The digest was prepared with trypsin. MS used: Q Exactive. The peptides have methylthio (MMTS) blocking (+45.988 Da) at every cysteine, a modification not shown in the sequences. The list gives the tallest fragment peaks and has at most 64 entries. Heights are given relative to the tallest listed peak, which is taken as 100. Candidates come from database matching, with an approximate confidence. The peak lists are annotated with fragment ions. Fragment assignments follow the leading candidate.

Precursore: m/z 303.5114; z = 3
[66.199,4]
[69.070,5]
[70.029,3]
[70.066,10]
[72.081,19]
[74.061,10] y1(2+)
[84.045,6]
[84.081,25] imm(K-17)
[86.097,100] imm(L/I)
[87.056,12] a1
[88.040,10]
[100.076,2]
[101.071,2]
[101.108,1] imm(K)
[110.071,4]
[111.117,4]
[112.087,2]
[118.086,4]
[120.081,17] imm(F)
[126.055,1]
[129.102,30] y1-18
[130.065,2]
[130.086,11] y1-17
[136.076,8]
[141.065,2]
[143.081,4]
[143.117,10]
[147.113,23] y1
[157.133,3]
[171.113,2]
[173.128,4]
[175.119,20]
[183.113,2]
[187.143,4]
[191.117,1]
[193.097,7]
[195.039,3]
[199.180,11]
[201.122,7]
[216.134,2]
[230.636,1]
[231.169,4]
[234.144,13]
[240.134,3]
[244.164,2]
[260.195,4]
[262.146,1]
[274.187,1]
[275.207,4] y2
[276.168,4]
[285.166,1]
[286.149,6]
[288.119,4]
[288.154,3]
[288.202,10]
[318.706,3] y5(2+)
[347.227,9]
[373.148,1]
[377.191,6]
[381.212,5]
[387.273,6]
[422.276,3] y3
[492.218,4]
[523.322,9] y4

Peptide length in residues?
Its length is 8 residues.

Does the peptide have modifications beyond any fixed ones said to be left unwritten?
Negative.

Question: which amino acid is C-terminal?
Lysine (K).

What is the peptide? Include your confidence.
NTGLTFKK - strong, 95%